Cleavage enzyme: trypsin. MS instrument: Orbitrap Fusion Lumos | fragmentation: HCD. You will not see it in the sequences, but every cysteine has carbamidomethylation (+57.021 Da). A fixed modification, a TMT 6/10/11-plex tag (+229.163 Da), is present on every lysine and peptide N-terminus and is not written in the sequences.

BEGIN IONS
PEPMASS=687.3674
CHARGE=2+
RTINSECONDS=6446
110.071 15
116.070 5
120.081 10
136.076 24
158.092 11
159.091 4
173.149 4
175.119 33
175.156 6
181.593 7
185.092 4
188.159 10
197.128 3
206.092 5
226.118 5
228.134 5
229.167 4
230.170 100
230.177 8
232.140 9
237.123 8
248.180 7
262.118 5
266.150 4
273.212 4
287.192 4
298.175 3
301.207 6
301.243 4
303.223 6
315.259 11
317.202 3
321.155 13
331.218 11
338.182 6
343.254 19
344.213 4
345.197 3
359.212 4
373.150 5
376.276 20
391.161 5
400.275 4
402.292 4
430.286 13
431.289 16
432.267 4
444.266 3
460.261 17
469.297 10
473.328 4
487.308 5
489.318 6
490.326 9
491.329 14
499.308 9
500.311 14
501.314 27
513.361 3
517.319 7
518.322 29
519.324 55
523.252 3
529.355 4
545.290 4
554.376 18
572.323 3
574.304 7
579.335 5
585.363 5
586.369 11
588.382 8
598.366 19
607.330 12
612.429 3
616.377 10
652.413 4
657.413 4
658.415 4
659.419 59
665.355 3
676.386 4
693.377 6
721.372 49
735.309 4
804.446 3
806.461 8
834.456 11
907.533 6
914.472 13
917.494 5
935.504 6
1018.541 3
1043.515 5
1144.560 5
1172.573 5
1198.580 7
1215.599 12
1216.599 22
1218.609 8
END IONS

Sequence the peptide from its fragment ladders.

A precursor at m/z 687.3674 with charge 2+ means a neutral mass of 1372.720 Da.

The y-ion series, read from the C-terminus, with a start of 19.018 (water plus a proton):
y1 175.119: +156.101 = R
y2 338.182: +163.063 = Y
y 914.472: +576.290 = residues not identified by this step
y 1043.515: +129.043 = E
The gap from the last y ion to the whole peptide (MH+) is 330.21, which corresponds to T with the terminal +229.16

Reading the b ions from the N-terminus, with a proton (1.007) as the start:
b1 331.218: +330.211 = T with the terminal +229.16
b2 460.261: +129.043 = E
b3 607.330: +147.069 = F
b4 721.372: +114.042 = N
b5 834.456: +113.084 = L/I
b6 935.504: +101.048 = T
From: last b ion; to: whole peptide (MH+ - H2O); difference: 420.21 = residues not identified by this step

From b 935.504, y 338.182 and the neutral mass: 101.05 = T

matched_peptide = TEFNLTTYR; calculated_mass = 1372.719 Da. Telling L from I takes more than these masses.

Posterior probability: 99%
Fragment matches: 175.119 [y1], 338.182 [y2], 914.472 [y7], 1043.515 [y8], 331.218 [b1], 460.261 [b2], 607.330 [b3], 721.372 [b4], 834.456 [b5], 935.504 [b6], 158.092 [y1-17], 321.155 [y2-17], 523.252 [y4-17], 917.494 [b6-18], 1018.541 [b7-18], 303.223 [a1], 432.267 [a2], 579.335 [a3], 693.377 [a4], 806.461 [a5], 373.150 [int(EFN-18)], 391.161 [int(EFN)], 120.081 [imm(F)], 136.076 [imm(Y)], 230.170 [tag ion]